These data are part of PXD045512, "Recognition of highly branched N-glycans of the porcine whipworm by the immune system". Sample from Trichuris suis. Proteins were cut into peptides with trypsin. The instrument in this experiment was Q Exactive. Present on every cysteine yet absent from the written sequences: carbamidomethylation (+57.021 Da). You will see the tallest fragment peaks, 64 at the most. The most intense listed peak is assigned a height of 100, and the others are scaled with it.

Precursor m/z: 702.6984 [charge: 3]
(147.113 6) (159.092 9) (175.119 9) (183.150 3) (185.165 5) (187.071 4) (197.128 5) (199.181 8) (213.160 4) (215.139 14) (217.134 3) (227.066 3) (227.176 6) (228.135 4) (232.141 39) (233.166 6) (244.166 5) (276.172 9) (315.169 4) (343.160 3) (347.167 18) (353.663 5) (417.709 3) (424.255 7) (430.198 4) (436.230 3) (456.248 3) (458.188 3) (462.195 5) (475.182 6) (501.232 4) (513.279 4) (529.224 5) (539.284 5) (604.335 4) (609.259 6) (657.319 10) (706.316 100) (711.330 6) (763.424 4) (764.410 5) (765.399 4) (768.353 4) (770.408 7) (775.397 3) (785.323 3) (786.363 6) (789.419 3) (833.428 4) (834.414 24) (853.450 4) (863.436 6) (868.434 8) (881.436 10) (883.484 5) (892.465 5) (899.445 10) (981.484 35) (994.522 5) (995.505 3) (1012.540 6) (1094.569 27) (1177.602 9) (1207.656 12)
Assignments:
706.316  y6
232.141  y2
981.484  y8
1094.569  y9
834.414  y7
347.167  y3
215.139  a2
1207.656  y10
899.445  b9
881.436  b9-H2O
276.172  FK internal
175.119  y1
199.181  II-CO internal
868.434  y16^2
424.255  b4-H2O
227.176  II internal
609.259  y5
786.363  b8
711.330  b7-H2O
1012.540  b10
475.182  PFDD internal
994.522  b10-H2O
353.663  y6^2
462.195  y4
539.284  b5-H2O
768.353  b8-H2O
187.071  AD internal
604.335  y10^2
315.169  KAD internal
775.397  y14^2
343.160  GDGI internal
995.505  b10-NH3
417.709  y7^2
Suggested sequence: ELKADGDGIILFKPFDDGR
Assignment confidence: secure, 99%
Mods: none | Calculated monoisotopic mass: 2105.0793 Da | Bond coverage: 13 of 18 | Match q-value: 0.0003 | Protein match: Protein disulfide-isomerase (M513_06612, A0A085N2H7) | Position in protein: 191-209 | Observed mass: 2105.073 Da